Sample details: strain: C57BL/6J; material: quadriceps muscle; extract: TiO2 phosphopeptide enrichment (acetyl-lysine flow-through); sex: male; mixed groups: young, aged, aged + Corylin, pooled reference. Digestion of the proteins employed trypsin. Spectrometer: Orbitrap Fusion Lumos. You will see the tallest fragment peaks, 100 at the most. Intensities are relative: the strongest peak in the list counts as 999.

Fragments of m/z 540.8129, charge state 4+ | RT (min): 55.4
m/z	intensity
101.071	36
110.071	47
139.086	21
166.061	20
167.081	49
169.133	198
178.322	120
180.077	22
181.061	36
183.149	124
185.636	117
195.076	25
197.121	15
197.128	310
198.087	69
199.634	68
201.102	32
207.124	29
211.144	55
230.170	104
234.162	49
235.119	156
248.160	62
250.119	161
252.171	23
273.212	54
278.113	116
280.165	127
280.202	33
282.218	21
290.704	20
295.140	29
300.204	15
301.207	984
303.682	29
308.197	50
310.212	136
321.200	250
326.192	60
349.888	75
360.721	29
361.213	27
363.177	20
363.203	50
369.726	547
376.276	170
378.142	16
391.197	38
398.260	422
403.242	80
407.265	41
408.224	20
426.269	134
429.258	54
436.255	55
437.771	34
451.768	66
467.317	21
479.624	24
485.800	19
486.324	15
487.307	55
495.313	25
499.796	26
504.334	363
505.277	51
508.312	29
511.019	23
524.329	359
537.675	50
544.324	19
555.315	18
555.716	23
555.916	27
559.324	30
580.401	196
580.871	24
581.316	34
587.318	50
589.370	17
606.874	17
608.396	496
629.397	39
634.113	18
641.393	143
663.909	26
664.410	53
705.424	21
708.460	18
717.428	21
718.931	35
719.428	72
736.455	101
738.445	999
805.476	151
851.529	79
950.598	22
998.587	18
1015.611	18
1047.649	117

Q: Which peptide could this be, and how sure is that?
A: [TMT6plex]-APPIQS[Phospho]PLPVIPHQK[TMT6plex]
ID confidence: 99%
Other possibilities: none

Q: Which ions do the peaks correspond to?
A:
| m/z | ion |
|---|---|
| 738.445 | y4 |
| 301.207 | b1 |
| 369.726 | y4^2+ |
| 608.396 | b4 |
| 398.260 | b2 |
| 504.334 | y2 |
| 524.329 | y7^2+ |
| 197.128 | internal PV |
| 321.200 | y3^2+ |
| 169.133 | internal PV-28 |
| 580.401 | a4 |
| 376.276 | y1 |
| 235.119 | internal PH |
| 805.476 | b6-98 |
| 641.393 | y3 |
| 310.212 | internal LPV |
| 426.269 | y5^2+ |
| 183.149 | internal PI-28 |
| 1047.649 | y7 |
| 230.170 | cleaved tag |
| 736.455 | b5 |
| 851.529 | y5 |
| 349.888 | y7^3+ |
| 719.428 | b5-17 |
| 436.255 | internal PPIQ |
| 487.307 | y2-17 |
| 211.144 | internal PI |
| 273.212 | a1 |
| 308.197 | internal PPI |
| 110.071 | H immonium |
| 407.265 | internal PLPV |
| 629.397 | y9^2+ |
| 101.071 | Q immonium |
| 207.124 | internal PH-28 |
| 361.213 | y4-17^2+ |
| 663.909 | y10-98^2+ |
| 495.313 | b3 |
| 580.871 | y8^2+ |
| 950.598 | y6 |
| 467.317 | a3 |
| 363.177 | internal PHQ |
| 544.324 | internal PVIPH |
| 1015.611 | b8-98 |
| 708.460 | a5 |
| 378.142 | internal S[Phospho]PL |
| 486.324 | y2-18 |

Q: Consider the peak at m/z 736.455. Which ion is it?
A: That's b5 at m/z 736.455, in other words the first 5 residues (APPIQ), charge 1+.